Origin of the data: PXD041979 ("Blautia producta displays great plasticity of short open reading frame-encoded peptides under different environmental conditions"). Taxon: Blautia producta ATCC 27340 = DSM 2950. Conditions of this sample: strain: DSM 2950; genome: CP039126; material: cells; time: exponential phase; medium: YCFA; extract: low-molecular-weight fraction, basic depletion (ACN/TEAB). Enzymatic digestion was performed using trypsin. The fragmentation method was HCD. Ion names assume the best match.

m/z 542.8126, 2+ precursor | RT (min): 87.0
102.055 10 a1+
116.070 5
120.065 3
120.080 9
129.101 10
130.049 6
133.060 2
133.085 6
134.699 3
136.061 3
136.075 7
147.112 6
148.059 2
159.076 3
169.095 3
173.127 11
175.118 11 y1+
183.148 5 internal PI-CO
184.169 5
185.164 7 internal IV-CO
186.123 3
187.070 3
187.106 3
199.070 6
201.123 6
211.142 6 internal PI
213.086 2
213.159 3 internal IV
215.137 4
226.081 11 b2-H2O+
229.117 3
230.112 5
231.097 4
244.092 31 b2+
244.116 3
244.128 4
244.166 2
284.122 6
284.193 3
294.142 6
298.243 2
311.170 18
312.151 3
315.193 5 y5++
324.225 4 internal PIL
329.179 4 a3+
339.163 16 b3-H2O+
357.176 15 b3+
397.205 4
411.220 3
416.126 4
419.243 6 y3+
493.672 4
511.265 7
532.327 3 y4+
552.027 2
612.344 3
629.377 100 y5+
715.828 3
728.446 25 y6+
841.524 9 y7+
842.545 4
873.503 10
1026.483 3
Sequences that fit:
1. ENIVPILMR (prob. 0.99)
Calculated monoisotopic mass: 1083.6111 Da | Precursor error: -0.4 ppm | Matched intensity: 56% | Bond coverage: 6 of 8 | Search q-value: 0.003 | Protein: DUF1858 domain-containing protein (GXM18_22615, A0ABX6JGS8) | Residues: 18-26 | Protein's organism: Blautia producta | Measured neutral mass: 1083.611 Da | Order taken from the database: E1-N2, L7-M8